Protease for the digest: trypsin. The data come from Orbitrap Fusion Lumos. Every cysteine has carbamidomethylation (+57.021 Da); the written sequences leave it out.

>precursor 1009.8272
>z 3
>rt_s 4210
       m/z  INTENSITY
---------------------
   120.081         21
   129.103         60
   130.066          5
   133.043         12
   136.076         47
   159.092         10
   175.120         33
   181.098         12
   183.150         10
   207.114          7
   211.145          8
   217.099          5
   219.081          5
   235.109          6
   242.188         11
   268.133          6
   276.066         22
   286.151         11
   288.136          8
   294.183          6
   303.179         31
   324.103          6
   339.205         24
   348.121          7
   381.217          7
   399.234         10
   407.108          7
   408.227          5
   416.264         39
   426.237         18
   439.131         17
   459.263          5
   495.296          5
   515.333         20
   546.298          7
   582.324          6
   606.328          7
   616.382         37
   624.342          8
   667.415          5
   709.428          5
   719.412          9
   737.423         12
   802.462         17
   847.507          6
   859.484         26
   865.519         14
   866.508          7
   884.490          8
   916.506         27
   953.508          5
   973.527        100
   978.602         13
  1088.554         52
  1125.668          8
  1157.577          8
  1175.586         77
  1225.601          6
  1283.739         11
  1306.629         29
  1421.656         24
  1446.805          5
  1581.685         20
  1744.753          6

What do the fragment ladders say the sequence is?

The precursor has m/z 1009.8272 and charge 3+, which gives a neutral mass of 3026.460 Da.

y series, read from the C-terminus, starting from water plus a proton (19.018):
y1 175.120: +156.102 = R
y2 303.179: +128.059 = Q
y3 416.264: +113.085 = L/I
y4 515.333: +99.069 = V
y5 616.382: +101.049 = T
y6 802.462: +186.080 = W
y7 859.484: +57.022 = G
y8 916.506: +57.022 = G
y9 973.527: +57.021 = G
y10 1088.554: +115.027 = D
y11 1175.586: +87.032 = S
y12 1306.629: +131.043 = M
y13 1421.656: +115.027 = D
y14 1581.685: +160.029 = C(+57.02)
y15 1744.753: +163.068 = Y
Last y ion to MH+: 1282.71 = a gap, left open

In the b series, reading runs from the N-terminus and begins at a proton (1.007):
b2 242.188: +241.181 = a gap (could be K + L/I, in either order)
b 667.415: +425.227 = a gap, left open
b 865.519: +198.104 = a gap (could be P + T, in either order)
b 978.602: +113.083 = L/I
b 1125.668: +147.066 = F
b 1283.739: +158.071 = a gap (could be A + S, or G + T, in either order)
b 1446.805: +163.066 = Y

Sequence with mass gaps: (241.181 Da)(425.227 Da)(198.104 Da)LF(158.071 Da)YCDMSDGGGWTVLQR. L = Leu or Ile.

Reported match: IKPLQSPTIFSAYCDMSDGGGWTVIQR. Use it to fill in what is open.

241.181 = IK (calculated 241.179)
425.227 = PLQS (calculated 425.227)
198.104 = PT (calculated 198.100)
158.071 = SA (calculated 158.069)
Calculated mass 3026.463 Da; observed 3026.460 Da.

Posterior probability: 98%
Labelled peaks: 973.53 -> y9, 1175.59 -> y11, 1088.55 -> y10, 136.08 -> imm(Y), 416.26 -> y3, 616.38 -> y5, 175.12 -> y1, 303.18 -> y2, 1306.63 -> y12, 916.51 -> y8, 859.48 -> y7, 1421.66 -> y13, 339.21 -> internal-PLQ, 276.07 -> internal-CD, 120.08 -> imm(F), 515.33 -> y4, 1581.69 -> y14, 426.24 -> internal-PLQS, 439.13 -> internal-YCD, 802.46 -> y6, 865.52 -> b8, 978.60 -> b9, 133.04 -> imm(C(cam)), 286.15 -> y2-17, 242.19 -> b2, 1283.74 -> b12, 159.09 -> imm(W), 399.23 -> y3-17, 183.15 -> internal-PL-28, 624.34 -> internal-PLQSPT, 1157.58 -> y11-18, 1125.67 -> b10, 288.14 -> internal-WT, 211.15 -> internal-PL, 207.11 -> internal-FS-28, 546.30 -> internal-PTIFS, 407.11 -> internal-CDM, 1744.75 -> y15, 324.10 -> internal-YC, 235.11 -> internal-FS, 847.51 -> b8-18, 217.10 -> internal-FS-18, 667.42 -> b6, 219.08 -> internal-MS, 459.26 -> internal-PTIF, 1446.81 -> b13